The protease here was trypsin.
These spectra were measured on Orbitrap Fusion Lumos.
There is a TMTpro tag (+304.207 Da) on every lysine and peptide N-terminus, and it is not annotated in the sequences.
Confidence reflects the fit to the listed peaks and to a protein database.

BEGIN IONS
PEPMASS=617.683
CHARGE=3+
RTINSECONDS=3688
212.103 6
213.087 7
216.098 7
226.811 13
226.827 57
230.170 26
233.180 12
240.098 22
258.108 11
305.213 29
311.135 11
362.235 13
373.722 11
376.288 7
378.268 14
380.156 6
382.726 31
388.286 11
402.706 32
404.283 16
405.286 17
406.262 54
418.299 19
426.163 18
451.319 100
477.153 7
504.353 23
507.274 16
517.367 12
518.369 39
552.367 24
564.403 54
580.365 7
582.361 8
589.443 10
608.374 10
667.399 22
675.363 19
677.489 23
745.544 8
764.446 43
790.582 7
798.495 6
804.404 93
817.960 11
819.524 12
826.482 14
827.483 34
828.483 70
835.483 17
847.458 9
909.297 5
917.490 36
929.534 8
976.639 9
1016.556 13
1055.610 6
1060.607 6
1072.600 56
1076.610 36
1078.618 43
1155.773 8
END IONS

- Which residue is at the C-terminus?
  Lysine [K].

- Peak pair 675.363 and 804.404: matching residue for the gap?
  Peak-to-peak difference 129.041; matches glutamate (E), residue mass 129.043.

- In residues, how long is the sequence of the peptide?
  Number of residues: 12.

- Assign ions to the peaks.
  451.319 → y1 +K
552.367 → y2 +T
667.399 → y3 +D
764.446 → y4 +P
382.726 → y4^2+
835.483 → y5 +A
507.274 → b2 +DS
675.363 → b4 +PA
804.404 → b5 +E
917.490 → b6 +L
1016.556 → b7 +V
373.722 → y4-H2O^2+
305.213 → cleaved tag

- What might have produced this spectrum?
  DSPAELVAPDTK (near certain)

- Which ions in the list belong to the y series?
  y1, y2, y3, y4 and y5.